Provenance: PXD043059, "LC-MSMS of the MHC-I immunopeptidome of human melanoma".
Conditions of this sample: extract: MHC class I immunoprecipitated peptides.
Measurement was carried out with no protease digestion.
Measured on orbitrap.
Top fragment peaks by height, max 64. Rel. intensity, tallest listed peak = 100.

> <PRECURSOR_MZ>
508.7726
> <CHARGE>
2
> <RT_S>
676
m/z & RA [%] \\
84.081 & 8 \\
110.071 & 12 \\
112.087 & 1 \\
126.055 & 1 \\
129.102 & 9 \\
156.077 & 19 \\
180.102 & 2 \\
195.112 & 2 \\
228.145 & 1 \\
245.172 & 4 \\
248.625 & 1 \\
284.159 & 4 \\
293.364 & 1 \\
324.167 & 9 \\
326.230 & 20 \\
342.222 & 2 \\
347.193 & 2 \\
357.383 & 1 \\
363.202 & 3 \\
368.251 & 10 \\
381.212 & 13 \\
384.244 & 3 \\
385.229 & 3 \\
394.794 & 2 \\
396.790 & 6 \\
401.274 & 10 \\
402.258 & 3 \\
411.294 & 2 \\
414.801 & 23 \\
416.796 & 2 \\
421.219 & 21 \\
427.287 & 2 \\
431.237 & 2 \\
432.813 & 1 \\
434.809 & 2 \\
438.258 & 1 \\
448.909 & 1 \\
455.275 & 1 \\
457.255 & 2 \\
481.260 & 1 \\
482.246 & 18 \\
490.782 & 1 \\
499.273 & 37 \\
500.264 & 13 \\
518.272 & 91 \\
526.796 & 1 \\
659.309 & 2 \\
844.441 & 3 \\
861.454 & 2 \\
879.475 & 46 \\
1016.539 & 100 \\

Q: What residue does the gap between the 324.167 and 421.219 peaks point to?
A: A residue mass of 97.053, that of proline (P), matches the observed gap of 97.052.

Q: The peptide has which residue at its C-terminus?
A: H, histidine.

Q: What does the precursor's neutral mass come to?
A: Applying (m/z − 1.00728) × 2 yields 1015.531 Da.

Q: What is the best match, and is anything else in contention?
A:
1) RARDPPPAH, probability 0.99

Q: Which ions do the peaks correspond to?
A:
- y1 +H, 156.077
- y3 +PA, 324.167
- y4 +P, 421.219
- y5 +P, 518.272
- b2 +RA, 228.145
- b3 +R, 384.244
- b4 +D, 499.273
- b6²⁺ +PP, 347.193
- b8²⁺ +PA, 431.237
- b4-H2O, 481.260
- b4-NH3, 482.246
- b8-NH3, 844.441
- parent-NH3²⁺, 500.264
- parent, 1016.539
- int PP, 195.112
- int PPPA, 363.202
- H immonium, 110.071
- R-NH3 immonium, 112.087

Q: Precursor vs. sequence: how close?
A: The m/z should be 508.7729 in theory, so the error is -0.5 ppm.

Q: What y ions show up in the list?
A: y1, y3, y4 and y5.

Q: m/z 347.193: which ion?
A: Ion: b6²⁺. m/z: 347.193. Corresponds to the first 6 residues (RARDPP), charge 2+.

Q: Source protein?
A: Mitochondrial carrier homolog 1 (MTCH1, Q9NZJ7), residues 39 to 47.